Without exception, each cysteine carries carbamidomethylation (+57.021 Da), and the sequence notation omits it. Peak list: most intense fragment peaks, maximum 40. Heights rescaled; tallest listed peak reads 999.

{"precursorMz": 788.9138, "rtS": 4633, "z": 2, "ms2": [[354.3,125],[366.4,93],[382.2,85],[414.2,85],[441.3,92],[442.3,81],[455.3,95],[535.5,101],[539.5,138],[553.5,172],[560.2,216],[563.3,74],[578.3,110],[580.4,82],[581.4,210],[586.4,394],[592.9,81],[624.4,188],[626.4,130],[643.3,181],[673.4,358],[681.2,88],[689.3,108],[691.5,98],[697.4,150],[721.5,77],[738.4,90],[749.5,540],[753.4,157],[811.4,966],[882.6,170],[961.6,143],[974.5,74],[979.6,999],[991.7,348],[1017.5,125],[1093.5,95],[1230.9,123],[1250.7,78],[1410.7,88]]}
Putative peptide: AILGENPAPQPAADGR - very likely
Error: +7.9 ppm
Intensity explained: 57%
Backbone bonds with an ion: 7 of 15
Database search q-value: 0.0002
Residues whose order the peaks leave open: I2-E5, P9-Q10, P11-A13, D14-R16
Assignments:
580.4: b6-H2O
581.4: b6-NH3
586.4: y6
749.5: b8-NH3
753.4: y15^2+
811.4: y8
882.6: y9
961.6: y10-H2O
974.5: b10-NH3
979.6: y10
991.7: b10
1093.5: y11
1230.9: b13

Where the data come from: In terms of species, the sample is from Leishmania donovani. Recorded for this sample: strain: HU3; material: promastigote cells; time: mid-logarithmic growth phase; medium: RPMI with 10% fetal bovine serum and hemin. Digestion: trypsin. What were the spectra measured on? LTQ Orbitrap Velos. Expect fragment mass errors of up to 0.5 m/z.